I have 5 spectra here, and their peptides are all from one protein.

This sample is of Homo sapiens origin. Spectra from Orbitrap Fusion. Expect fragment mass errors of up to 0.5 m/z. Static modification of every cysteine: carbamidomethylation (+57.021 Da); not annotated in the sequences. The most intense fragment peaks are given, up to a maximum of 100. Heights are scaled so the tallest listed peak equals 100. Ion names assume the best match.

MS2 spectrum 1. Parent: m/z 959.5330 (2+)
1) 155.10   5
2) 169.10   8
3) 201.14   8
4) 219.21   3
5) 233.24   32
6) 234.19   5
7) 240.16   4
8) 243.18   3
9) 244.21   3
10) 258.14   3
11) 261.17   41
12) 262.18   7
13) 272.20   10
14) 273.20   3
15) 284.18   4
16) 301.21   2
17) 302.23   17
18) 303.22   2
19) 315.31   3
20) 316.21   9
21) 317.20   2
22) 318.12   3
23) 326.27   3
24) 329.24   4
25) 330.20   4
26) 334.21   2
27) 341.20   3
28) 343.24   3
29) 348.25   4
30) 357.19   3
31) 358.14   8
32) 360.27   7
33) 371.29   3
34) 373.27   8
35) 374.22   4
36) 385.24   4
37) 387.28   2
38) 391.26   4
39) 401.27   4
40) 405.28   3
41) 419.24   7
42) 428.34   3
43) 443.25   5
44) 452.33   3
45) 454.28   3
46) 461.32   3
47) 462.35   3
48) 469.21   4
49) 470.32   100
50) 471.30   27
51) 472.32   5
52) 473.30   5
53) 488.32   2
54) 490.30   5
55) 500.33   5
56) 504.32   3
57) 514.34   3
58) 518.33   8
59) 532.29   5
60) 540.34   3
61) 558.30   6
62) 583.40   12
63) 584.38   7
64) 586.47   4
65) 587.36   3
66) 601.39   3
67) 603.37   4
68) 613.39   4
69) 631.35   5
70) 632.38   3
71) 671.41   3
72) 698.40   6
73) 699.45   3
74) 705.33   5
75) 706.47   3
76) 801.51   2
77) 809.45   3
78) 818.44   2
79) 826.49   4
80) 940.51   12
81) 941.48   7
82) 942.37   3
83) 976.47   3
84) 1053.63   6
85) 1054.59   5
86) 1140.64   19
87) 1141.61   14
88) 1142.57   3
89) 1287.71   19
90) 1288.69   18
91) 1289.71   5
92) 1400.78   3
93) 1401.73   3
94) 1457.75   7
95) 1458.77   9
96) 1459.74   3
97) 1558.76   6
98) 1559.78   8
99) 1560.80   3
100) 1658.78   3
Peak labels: 155.10: y1, 233.24: a2, 243.18: b2-H2O, 261.17: b2, 284.18: y2-H2O, 302.23: y2, 360.27: b3, 373.27: y3, 443.25: b4-H2O, 452.33: y4-H2O, 461.32: b4, 470.32: y4, 471.30: y4 isotope, 490.30: a5, 500.33: b5-H2O, 518.33: b5, 583.40: y5, 603.37: a6, 613.39: b6-H2O, 631.35: b6, 698.40: y6, 699.45: y6 isotope, 809.45: y7-NH3, 826.49: y7, 940.51: y8, 941.48: y8 isotope, 1053.63: y9, 1140.64: y10, 1141.61: y10 isotope, 1287.71: y11, 1288.69: y11 isotope, 1400.78: y12, 1401.73: y12 isotope, 1457.75: y13
Best candidate: LFVTGLFSLNQDIPAFK[Label:13C(6)15N(2)] [high]

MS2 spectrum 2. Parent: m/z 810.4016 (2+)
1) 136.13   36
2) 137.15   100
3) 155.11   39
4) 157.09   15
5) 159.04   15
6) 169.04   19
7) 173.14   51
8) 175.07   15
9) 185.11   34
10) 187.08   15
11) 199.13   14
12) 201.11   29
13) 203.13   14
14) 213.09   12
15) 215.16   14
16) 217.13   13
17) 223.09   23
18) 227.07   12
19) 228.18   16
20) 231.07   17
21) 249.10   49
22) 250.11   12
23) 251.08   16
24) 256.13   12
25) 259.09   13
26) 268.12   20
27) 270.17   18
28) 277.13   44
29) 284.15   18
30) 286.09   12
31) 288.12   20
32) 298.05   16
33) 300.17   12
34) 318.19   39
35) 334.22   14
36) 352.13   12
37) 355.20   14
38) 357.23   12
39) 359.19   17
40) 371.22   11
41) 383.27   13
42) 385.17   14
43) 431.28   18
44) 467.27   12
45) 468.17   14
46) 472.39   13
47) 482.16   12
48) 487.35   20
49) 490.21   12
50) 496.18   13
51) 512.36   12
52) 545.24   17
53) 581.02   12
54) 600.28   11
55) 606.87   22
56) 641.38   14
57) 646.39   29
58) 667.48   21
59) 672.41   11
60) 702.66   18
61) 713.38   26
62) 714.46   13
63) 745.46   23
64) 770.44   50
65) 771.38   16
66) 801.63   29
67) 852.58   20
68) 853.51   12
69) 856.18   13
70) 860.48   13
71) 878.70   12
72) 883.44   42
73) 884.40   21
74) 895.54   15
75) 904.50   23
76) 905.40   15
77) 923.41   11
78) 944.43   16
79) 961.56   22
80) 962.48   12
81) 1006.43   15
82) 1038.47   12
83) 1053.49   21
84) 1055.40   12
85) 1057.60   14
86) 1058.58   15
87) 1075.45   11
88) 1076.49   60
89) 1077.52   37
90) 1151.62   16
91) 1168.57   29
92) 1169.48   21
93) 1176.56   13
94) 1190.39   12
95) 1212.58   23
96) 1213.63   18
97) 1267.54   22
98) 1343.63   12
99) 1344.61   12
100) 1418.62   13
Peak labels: 136.13: immonium Y, 137.15: y1-H2O, 155.11: y1, 249.10: a2, 259.09: b2-H2O, 277.13: b2, 300.17: y2-H2O, 318.19: y2, 431.28: y3, 545.24: y4, 606.87: y10^2, 641.38: y5-NH3 or b5-H2O, 672.41: y11^2, 745.46: y6, 801.63: precursor-H2O^2, 860.48: y7, 944.43: b8-H2O, 961.56: y8, 1075.45: b9, 1076.49: y9, 1077.52: y9 isotope, 1212.58: y10, 1213.63: y10 isotope, 1343.63: y11, 1344.61: y11 isotope
Best candidate: EFMK[Label:13C(6)15N(2)]DTDSINLYK[Label:13C(6)15N(2)] [high]

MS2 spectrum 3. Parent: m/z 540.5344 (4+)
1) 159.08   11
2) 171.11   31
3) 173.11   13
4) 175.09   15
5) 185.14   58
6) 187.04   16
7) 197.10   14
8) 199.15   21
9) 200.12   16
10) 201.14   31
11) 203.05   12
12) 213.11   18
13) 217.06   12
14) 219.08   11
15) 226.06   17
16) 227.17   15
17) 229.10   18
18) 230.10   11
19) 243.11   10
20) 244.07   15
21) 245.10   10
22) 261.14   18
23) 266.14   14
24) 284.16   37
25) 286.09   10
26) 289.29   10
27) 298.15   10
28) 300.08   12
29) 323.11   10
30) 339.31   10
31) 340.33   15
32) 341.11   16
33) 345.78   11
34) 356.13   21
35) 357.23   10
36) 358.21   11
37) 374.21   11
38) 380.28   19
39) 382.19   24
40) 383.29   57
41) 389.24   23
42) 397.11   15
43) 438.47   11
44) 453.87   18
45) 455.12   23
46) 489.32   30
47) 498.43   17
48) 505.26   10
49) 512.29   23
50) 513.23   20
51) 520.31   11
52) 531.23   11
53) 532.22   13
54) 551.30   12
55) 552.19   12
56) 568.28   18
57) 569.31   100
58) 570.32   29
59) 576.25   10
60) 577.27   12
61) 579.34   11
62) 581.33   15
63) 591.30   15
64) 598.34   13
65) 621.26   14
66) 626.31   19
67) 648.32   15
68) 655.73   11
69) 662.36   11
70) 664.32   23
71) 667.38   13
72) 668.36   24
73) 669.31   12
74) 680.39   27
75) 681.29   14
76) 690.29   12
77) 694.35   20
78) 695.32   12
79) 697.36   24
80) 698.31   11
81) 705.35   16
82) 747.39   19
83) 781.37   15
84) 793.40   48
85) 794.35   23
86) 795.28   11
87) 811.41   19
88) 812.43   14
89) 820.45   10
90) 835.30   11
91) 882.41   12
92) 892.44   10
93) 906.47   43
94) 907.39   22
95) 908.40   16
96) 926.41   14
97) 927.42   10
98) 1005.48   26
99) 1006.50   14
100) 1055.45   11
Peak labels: 175.09: a2, 185.14: y1, 203.05: b2, 266.14: y2-H2O, 284.16: y2, 383.29: y3, 453.87: b8^2, 512.29: y4, 551.30: y5-H2O, 569.31: y5, 570.32: y5 isotope, 680.39: y6-NH3, 681.29: y6-NH3 isotope, 694.35: b6, 697.36: y6, 698.31: y6 isotope, 793.40: b7, 812.43: y7, 906.47: b8, 907.39: b8 isotope, 926.41: y8, 927.42: y8 isotope, 1005.48: b9 or y18-H2O^2, 1055.45: y9
Best candidate: MAK[Label:13C(6)15N(2)]PEEVLVVENDQGEVVR[Label:13C(6)15N(4)] [high]

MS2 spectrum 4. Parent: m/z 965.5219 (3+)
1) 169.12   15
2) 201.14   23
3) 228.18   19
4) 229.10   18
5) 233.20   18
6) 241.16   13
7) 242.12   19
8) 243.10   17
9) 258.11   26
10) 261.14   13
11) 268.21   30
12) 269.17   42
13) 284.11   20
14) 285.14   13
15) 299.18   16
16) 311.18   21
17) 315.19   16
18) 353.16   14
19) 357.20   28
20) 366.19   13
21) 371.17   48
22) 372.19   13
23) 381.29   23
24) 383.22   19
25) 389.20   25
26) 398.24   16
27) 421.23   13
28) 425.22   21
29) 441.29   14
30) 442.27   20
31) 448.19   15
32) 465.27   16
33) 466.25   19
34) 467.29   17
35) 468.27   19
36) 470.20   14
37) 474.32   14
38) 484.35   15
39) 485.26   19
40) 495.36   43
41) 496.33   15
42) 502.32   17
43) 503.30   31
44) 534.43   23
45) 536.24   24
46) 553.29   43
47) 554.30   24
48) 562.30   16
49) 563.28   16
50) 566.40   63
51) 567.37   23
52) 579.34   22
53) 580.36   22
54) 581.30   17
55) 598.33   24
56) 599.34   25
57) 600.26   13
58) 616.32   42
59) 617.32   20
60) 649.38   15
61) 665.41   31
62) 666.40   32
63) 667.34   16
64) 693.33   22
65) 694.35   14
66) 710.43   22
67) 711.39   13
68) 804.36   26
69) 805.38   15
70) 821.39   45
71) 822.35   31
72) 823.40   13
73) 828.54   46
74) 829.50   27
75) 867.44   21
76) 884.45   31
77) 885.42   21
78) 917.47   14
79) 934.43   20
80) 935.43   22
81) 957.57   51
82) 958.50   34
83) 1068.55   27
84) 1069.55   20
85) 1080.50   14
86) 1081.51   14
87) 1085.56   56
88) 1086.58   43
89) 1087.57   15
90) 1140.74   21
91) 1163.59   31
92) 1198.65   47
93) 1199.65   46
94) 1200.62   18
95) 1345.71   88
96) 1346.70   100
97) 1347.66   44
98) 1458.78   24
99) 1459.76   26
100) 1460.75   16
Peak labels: 201.14: b2, 268.21: y2, 284.11: b3-H2O, 371.17: b4-H2O, 372.19: b4-H2O isotope, 381.29: y3, 389.20: b4, 474.32: a5, 495.36: y4, 496.33: y4 isotope, 502.32: b5, 566.40: y5, 567.37: y5 isotope, 598.33: b6-H2O, 599.34: b6-NH3, 600.26: b6-NH3 isotope, 616.32: b6, 617.32: b6 isotope, 665.41: y6, 828.54: y7, 829.50: y7 isotope, 867.44: b9-NH3, 884.45: b9, 885.42: b9 isotope, 957.57: y8, 958.50: y8 isotope, 1068.55: y9-NH3, 1069.55: y9-NH3 isotope, 1080.50: b11, 1085.56: y9, 1086.58: y9 isotope, 1198.65: y10, 1345.71: y11, 1458.78: y12, 1459.76: y12 isotope
Best candidate: ISTSLNPGNPVNNQIFLQEYVANLLK[Label:13C(6)15N(2)] [high]

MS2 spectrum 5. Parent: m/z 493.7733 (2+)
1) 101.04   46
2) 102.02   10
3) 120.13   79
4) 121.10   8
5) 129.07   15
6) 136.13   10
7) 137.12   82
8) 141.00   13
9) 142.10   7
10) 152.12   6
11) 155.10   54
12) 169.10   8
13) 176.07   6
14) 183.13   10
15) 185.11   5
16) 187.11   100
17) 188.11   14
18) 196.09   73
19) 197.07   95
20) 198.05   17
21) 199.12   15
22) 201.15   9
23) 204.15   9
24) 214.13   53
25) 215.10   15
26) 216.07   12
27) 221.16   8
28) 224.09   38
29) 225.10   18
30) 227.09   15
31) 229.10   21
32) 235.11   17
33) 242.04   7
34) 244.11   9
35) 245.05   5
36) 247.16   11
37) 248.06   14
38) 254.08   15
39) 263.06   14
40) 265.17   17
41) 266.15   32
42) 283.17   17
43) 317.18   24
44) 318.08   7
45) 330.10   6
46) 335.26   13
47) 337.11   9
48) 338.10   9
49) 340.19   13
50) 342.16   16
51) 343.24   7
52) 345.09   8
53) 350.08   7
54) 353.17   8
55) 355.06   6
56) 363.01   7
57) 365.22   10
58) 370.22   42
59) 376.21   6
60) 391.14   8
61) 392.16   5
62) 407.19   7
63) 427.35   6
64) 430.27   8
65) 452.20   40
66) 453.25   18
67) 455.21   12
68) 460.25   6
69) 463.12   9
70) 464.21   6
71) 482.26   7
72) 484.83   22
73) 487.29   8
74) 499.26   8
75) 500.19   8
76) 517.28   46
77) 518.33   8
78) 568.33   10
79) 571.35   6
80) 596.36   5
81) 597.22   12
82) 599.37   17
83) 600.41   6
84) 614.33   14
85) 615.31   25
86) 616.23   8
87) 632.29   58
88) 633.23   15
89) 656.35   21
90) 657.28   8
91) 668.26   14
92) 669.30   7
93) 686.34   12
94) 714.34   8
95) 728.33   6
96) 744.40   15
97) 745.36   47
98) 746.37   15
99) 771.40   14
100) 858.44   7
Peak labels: 101.04: a1, 120.13: immonium F, 137.12: y1-H2O, 155.10: y1, 214.13: a2, 224.09: b2-H2O, 242.04: b2, 265.17: y2-H2O, 266.15: y2-NH3, 283.17: y2, 337.11: b3-H2O, 338.10: b3-NH3, 353.17: y3-NH3, 370.22: y3, 452.20: b4-H2O, 484.83: precursor-H2O^2, 499.26: y4-H2O, 517.28: y4, 518.33: y4 isotope, 599.37: b5-H2O, 614.33: y5-H2O, 615.31: y5-NH3, 616.23: y5-NH3 isotope, 632.29: y5, 633.23: y5 isotope, 686.34: b6-H2O, 728.33: y6-NH3, 745.36: y6, 746.37: y6 isotope, 858.44: y7
Best candidate: QLLDFSQK[Label:13C(6)15N(2)] [high]

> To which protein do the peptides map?
Exportin-1 (XPO1, O14980).

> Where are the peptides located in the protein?
QLLDFSQK (15-22), MAKPEEVLVVENDQGEVVR (424-442), EFMKDTDSINLYK (443-455), ISTSLNPGNPVNNQIFLQEYVANLLK (958-983), LFVTGLFSLNQDIPAFK (996-1012).

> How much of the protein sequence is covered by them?
The peptides include 83 of the 1071 residues of the protein (8%).